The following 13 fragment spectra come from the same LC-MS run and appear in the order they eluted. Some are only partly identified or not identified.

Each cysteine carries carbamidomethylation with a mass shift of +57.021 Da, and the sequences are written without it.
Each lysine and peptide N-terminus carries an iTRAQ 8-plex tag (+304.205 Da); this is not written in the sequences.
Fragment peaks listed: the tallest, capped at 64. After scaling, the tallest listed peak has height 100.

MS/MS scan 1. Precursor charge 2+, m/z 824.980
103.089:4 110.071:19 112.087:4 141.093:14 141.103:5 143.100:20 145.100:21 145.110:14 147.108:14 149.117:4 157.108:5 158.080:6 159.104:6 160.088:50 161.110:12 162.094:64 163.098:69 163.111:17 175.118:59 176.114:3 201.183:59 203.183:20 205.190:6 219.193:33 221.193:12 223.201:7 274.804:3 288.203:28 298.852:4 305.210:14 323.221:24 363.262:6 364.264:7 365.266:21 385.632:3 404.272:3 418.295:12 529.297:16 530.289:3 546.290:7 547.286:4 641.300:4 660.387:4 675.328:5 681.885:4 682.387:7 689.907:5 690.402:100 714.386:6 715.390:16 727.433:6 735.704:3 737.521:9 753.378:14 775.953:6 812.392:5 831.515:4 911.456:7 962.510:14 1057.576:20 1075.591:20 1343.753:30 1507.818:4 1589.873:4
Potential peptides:
#1 KVHEEEIR at M+1 (0.99)
Peak assignments: y1 (175.118) | y2 (288.203) | y4 (546.290) | y5 (675.328) | y6 (812.392) | y7 (911.456) | b1 (737.521) | y1-H2O (157.108) | b6-NH3 (1343.753) | immonium H (110.071) | immonium R-NH3 (112.087)

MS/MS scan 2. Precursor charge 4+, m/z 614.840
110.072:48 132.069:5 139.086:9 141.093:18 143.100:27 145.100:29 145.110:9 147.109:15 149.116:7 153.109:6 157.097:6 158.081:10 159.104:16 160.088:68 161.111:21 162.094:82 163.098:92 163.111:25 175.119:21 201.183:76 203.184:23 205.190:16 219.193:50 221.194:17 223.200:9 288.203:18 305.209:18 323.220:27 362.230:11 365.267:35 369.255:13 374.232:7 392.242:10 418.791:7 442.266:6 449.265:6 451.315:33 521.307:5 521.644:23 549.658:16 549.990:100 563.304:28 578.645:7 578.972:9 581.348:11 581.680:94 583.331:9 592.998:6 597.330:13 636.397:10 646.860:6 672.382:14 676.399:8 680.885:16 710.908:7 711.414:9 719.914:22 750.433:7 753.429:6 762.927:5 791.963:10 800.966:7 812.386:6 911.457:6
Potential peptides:
#1 SGNLTEDDKHNNAK at M+1 (0.75)
#2 none of these (0.25)
Peak assignments: y1 (451.315) | y3 (636.397) | y4 (750.433) | b1 (392.242) | b2 (449.265) | b3 (563.304) | b4 (676.399) | immonium H (110.072) | intact tag (305.209)

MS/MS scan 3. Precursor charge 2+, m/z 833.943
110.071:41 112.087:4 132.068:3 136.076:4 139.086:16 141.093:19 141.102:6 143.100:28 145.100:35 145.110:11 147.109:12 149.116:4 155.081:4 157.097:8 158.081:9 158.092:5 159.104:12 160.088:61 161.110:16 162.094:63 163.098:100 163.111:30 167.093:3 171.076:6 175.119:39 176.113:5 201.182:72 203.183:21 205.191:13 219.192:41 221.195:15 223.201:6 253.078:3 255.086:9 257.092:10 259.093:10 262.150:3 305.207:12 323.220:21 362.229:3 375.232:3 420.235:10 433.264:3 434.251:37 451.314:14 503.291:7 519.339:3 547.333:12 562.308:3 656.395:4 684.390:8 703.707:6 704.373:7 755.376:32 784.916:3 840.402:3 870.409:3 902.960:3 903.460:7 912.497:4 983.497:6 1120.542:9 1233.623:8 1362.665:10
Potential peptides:
#1 ELHLDHN[+0.9840]QISR (0.90)
Peak assignments: y1 (175.119) | y2 (262.150) | y3 (375.232) | y4 (503.291) | y6 (755.376) | y7 (870.409) | y8 (983.497) | y9 (1120.542) | y10 (1233.623) | b1 (434.251) | b2 (547.333) | b3 (684.390) | b5 (912.497) | y1-NH3 (158.092) | a2 (519.339) | a3 (656.395) | immonium H (110.071) | immonium R-NH3 (112.087)

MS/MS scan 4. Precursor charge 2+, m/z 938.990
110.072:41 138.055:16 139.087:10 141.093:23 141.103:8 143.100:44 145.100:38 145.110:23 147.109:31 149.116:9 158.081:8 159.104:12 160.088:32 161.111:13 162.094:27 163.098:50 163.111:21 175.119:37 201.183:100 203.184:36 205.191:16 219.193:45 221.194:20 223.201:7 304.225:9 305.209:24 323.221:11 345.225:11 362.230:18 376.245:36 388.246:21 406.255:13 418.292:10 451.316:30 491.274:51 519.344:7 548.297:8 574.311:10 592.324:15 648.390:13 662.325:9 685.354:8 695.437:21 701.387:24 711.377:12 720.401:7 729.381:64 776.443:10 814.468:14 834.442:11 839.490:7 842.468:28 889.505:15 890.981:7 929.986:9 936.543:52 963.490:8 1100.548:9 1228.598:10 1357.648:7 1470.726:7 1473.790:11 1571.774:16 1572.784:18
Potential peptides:
#1 TLEQHENFVEVAR at M+1 (0.90)
Peak assignments: y1 (175.119) | y3 (345.225) | y6 (720.401) | y7 (834.442) | y8 (963.490) | y9 (1100.548) | y10 (1228.598) | y11 (1357.648) | y12 (1470.726) | b1 (406.255) | b2 (519.344) | b3 (648.390) | b4 (776.443) | p-NH3^2+ (929.986) | immonium H (110.072)

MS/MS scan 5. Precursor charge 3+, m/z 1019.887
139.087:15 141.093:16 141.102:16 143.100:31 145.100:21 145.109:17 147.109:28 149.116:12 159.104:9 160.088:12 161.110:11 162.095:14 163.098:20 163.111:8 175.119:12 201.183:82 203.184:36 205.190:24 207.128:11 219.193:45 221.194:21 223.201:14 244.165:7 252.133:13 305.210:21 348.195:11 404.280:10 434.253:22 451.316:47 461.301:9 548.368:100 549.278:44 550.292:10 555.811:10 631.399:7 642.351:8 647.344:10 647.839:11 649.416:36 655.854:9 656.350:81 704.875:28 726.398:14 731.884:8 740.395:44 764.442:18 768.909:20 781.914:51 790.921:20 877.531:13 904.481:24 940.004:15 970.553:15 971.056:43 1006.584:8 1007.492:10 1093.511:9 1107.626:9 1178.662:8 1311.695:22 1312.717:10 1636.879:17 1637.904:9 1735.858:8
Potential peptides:
#1 EDKESNPATINAATELDTPK at M+1 (0.99)
Peak assignments: y1 (451.316) | y2 (548.368) | y3 (649.416) | y4 (764.442) | y5 (877.531) | y7 (1107.626) | y8 (1178.662) | b1 (434.253) | b2 (549.278) | b4^2+ (555.811) | b6 (1311.695) | b6^2+ (656.350) | b7^2+ (704.875) | b8^2+ (740.395) | b9^2+ (790.921) | b11^2+ (904.481) | b12^2+ (940.004) | y3-H2O (631.399) | b6-H2O^2+ (647.344) | b6-NH3^2+ (647.839) | b8-NH3^2+ (731.884) | b9-H2O^2+ (781.914) | intact tag (305.210)

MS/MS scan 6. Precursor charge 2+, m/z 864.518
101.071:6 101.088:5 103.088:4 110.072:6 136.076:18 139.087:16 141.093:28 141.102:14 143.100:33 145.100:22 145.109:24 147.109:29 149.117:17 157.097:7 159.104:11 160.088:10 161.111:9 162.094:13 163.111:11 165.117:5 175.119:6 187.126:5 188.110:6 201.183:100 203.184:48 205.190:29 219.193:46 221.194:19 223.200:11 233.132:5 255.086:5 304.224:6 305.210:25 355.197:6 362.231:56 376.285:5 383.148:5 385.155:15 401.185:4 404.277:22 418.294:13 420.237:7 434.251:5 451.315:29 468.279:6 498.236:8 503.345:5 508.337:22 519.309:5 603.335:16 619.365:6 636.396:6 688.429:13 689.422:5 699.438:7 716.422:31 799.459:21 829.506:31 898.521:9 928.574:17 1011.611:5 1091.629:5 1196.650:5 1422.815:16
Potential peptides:
#1 GPSGLLVYQGK at M+1 (0.99)
Peak assignments: y1 (451.315) | y2 (508.337) | y3 (636.396) | y4 (799.459) | y5 (898.521) | y6 (1011.611) | b1 (362.231) | b4 (603.335) | b5 (716.422) | b6 (829.506) | b7 (928.574) | b8 (1091.629) | y3-NH3 (619.365) | a5 (688.429) | int PSGL (355.197) | int PSGLL (468.279) | immonium Q (101.071) | immonium Y (136.076) | intact tag (305.210)

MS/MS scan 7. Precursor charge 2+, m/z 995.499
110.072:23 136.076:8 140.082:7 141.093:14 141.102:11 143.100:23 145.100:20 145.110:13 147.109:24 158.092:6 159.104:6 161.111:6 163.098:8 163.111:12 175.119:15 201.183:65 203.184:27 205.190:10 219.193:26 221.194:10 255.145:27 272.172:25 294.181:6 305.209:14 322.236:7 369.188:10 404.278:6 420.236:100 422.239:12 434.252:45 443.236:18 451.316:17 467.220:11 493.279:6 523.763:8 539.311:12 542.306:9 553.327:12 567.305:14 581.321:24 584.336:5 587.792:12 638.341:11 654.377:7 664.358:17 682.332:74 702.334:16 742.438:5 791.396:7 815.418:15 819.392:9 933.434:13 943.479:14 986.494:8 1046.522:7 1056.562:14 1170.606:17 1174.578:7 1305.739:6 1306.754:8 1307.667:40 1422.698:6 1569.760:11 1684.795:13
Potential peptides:
#1 DFDHNLQLCVGNPR at M+1 (0.99)
Peak assignments: y1 (175.119) | y2 (272.172) | y4 (443.236) | y5 (542.306) | y6 (702.334) | y7 (815.418) | y8 (943.479) | y9 (1056.562) | y10 (1170.606) | y11 (1307.667) | y12 (1422.698) | y13 (1569.760) | b1 (420.236) | b2 (567.305) | b3 (682.332) | b4 (819.392) | b5 (933.434) | b6 (1046.522) | b7 (1174.578) | b7^2+ (587.792) | y1-NH3 (158.092) | y2-NH3 (255.145) | y3-NH3 (369.188) | a2 (539.311) | a4 (791.396) | p-NH3^2+ (986.494) | immonium H (110.072)

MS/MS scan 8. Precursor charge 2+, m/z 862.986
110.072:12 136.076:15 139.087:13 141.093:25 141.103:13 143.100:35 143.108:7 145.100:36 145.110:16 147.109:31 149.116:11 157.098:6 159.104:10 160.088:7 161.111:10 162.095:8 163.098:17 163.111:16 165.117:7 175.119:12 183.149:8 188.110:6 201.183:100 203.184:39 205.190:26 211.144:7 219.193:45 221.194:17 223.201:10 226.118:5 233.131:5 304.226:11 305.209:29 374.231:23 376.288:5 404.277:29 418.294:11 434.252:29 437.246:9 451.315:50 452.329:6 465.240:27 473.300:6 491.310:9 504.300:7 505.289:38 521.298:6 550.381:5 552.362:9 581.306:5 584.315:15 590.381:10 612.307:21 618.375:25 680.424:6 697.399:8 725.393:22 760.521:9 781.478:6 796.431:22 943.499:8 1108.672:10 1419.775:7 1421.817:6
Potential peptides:
#1 CFLAFTQTK at M+1 (0.99)
Peak assignments: y1 (451.315) | y2 (552.362) | y3 (680.424) | y4 (781.478) | b1 (465.240) | b2 (612.307) | b3 (725.393) | b4 (796.431) | b5 (943.499) | a1 (437.246) | a2 (584.315) | a3 (697.399) | intact tag (305.209)

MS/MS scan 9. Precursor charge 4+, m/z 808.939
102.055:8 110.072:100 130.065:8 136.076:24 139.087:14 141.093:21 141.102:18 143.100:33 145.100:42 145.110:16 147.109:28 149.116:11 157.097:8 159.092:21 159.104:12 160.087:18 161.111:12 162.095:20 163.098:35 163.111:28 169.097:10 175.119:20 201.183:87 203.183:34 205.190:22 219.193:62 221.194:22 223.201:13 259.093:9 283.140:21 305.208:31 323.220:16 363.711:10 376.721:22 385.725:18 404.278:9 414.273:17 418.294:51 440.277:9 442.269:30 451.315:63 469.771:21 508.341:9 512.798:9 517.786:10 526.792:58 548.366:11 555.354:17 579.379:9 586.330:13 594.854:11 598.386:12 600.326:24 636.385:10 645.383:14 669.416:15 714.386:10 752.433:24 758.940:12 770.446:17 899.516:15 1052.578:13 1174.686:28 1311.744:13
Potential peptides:
#1 LHGGTPANFLDVGGGATVHQVTEAFK at M+1 (0.90)
Peak assignments: y1 (451.315) | y2 (598.386) | y3 (669.416) | y5 (899.516) | b1 (418.294) | b2 (555.354) | b5 (770.446) | b5^2+ (385.725) | b7^2+ (469.771) | b8 (1052.578) | b8^2+ (526.792) | b9^2+ (600.326) | b11^2+ (714.386) | b5-H2O (752.433) | b5-H2O^2+ (376.721) | b8-H2O^2+ (517.786) | int PAN (283.140) | immonium E (102.055) | immonium H (110.072)

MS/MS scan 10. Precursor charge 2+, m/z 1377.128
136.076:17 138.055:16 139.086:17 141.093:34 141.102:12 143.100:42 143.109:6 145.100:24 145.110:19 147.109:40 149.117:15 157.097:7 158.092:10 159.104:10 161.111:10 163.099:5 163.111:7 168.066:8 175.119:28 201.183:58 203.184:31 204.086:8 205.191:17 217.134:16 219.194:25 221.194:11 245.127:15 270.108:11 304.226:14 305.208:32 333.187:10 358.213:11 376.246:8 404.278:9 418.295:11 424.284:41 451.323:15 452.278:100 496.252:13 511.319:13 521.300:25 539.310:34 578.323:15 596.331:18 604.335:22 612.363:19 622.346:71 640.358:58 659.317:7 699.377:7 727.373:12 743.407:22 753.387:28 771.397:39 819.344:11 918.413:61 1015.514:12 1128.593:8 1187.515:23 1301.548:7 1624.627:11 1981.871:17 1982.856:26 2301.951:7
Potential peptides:
#1 FSTMPFLYCNPGDVCYYASR at M+1 (0.99)
Peak assignments: y1 (175.119) | y3 (333.187) | y4 (496.252) | y5 (659.317) | y6 (819.344) | y7 (918.413) | y10 (1187.515) | y11 (1301.548) | y13 (1624.627) | y16 (1981.871) | b1 (452.278) | b2 (539.310) | b3 (640.358) | b4 (771.397) | b6 (1015.514) | b7 (1128.593) | y1-NH3 (158.092) | y2-NH3 (245.127) | b2-H2O (521.300) | b3-H2O (622.346) | b4-H2O (753.387) | a1 (424.284) | a2 (511.319) | a3 (612.363) | a4 (743.407) | int PGD (270.108) | int PFL (358.213) | immonium Y (136.076)

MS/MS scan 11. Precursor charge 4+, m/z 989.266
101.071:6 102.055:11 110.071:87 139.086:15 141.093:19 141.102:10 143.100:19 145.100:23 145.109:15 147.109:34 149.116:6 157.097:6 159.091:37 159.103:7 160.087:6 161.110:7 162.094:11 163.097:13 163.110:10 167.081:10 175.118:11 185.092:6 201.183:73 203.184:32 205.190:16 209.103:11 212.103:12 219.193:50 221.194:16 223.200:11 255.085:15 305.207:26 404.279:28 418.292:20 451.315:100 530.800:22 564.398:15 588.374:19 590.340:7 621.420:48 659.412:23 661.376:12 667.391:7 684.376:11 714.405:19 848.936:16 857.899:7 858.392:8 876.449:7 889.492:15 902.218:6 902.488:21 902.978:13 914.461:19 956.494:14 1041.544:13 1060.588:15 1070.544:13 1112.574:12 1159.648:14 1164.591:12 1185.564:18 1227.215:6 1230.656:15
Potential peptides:
#1 FFEEVNDPAKNDALEMVEETTWQGLK at M+1 (0.85)
#2 none of these (0.15)
Peak assignments: y1 (451.315) | y2 (564.398) | y3 (621.420) | b5 (956.494) | b6 (1070.544) | b7 (1185.564) | b15^2+ (1164.591) | immonium Q (101.071) | immonium E (102.055) | immonium W (159.091)

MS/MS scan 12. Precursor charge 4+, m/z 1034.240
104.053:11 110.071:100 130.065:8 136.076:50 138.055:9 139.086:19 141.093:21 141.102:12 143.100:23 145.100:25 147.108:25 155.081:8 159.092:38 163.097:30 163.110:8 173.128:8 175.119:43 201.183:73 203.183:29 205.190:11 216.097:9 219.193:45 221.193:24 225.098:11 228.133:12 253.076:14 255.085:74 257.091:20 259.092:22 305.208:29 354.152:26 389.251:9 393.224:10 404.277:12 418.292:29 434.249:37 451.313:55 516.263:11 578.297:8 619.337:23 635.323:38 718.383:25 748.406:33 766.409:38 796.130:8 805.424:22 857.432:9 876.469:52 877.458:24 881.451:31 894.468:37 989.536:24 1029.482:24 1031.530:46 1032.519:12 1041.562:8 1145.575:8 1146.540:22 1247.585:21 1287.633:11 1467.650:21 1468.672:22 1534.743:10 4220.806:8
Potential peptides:
#1 EGSGIGAIDSNLDWSHNFTNMLGYTDHQFTELTR at M+3 (0.75)
#2 EGSGIGAIDSNLDWSHNFTN[+0.9840]MLGYTDHQFTELTR at M+2 (0.10)
#3 none of these (0.15)
The 1 Da shift has two readings: isotope or deamidation.
Peak assignments, taking the likeliest candidate: y1 (175.119) | y3 (389.251) | y5 (619.337) | y6 (766.409) | y7 (894.468) | y8 (1031.530) | y8^2+ (516.263) | y9 (1146.540) | y10 (1247.585) | y12 (1467.650) | b1 (434.249) | b3 (578.297) | b4 (635.323) | b5 (748.406) | b6 (805.424) | b7 (876.469) | b8 (989.536) | b17^2+ (1029.482) | y7-NH3 (877.458) | b11-H2O (1287.633) | int TN (216.097) | int SH (225.098) | int NL (228.133) | immonium M (104.053) | immonium H (110.071) | immonium Y (136.076) | immonium W (159.092) | intact tag (305.208)

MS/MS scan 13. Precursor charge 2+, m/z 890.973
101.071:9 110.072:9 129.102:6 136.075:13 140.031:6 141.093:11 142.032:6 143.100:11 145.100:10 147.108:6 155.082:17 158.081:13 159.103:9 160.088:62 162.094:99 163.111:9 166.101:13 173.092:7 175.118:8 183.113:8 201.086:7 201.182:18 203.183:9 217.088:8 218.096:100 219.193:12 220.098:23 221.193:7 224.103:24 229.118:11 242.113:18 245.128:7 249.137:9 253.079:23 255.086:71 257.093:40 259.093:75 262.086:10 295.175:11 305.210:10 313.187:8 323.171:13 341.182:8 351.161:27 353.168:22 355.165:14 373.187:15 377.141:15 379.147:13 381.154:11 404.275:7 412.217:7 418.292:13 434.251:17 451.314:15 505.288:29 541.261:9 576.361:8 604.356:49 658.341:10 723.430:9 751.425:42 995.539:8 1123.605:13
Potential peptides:
#1 EAVFPFQPGSVAEV (0.75)
#2 none of these (0.25)
Peak assignments: y7 (658.341) | b1 (434.251) | b2 (505.288) | b3 (604.356) | b4 (751.425) | b6 (995.539) | b7 (1123.605) | y2-H2O (229.118) | a3 (576.361) | a4 (723.430) | immonium Q (101.071) | intact tag (305.210)

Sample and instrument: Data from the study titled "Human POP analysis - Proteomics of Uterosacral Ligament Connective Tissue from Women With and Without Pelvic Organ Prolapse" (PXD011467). Species sampled: Homo sapiens. Experimental condition: material: uterosacral ligament connective tissue. Protein cleavage by trypsin. The mass spectrometer used for acquisition was Q Exactive.